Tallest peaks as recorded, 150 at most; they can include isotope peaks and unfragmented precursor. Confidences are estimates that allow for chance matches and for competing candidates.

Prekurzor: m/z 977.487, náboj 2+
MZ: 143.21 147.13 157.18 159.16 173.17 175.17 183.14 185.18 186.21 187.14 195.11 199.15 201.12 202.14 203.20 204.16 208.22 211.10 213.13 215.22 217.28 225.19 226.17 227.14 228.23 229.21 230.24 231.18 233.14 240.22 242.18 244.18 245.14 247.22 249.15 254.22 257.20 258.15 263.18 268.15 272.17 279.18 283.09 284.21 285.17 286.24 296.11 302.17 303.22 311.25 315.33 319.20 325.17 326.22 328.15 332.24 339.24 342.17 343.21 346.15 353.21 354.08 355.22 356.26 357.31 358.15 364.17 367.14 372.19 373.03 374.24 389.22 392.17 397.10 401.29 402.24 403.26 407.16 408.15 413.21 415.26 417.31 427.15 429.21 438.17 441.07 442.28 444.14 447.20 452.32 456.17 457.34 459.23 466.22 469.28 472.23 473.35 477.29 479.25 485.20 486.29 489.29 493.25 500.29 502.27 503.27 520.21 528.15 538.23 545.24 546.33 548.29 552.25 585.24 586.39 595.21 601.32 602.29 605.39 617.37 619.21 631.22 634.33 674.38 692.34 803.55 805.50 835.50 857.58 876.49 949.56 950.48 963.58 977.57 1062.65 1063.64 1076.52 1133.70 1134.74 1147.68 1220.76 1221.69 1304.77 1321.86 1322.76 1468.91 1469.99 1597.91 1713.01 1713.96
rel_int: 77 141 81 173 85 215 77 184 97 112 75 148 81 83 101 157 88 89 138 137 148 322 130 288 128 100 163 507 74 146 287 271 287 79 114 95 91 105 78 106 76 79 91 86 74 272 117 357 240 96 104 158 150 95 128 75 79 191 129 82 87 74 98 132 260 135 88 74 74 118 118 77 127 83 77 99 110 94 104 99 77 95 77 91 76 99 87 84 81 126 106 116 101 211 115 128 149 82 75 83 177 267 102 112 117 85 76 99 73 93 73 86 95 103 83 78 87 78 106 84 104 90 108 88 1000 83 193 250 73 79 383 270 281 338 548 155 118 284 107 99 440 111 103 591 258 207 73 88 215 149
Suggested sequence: LQDEFTSALNSFQAVQR (0.99)
Mods: none | Intensity explained: 31% | Bonds covered: 14 of 16 | Source protein: Syntaxin-7 (412816, A0A7M7GXH1) | Location: 106-122 | Protein's organism: Apis mellifera | Precursor neutral mass: 1952.959 Da | Order not shown by the fragments: L1-Q2, S11-F12
Explained peaks:
157.18  y_1-18
175.17  y_1
225.19  b_2-17
242.18  b_2
286.24  y_2-17
303.22  y_2
339.24  b_3-18
357.31  b_3
402.24  y_3
469.28  b_4-17
473.35  y_4
486.29  b_4
601.32  y_5
605.39  a_5
835.50  y_7
949.56  y_8
950.48  y_8 M+1
1062.65  y_9
1063.64  y_9 M+1
1133.70  y_10
1134.74  y_10 M+1
1220.76  y_11
1221.69  y_11 M+1
1304.77  y_12-17
1321.86  y_12
1322.76  y_12 M+1
1468.91  y_13
1469.99  y_13 M+1
1597.91  y_14
1713.01  y_15
1713.96  y_15 M+1

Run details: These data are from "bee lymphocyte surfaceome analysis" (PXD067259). Taxonomy: Apis mellifera. Sample conditions: material: hemocytes; extract: cell-surface tryptic shaving peptides. Proteolytic enzyme: trypsin. Acquisition: HCD on Orbitrap Exploris 240. Expect fragment mass errors of up to 0.5 m/z.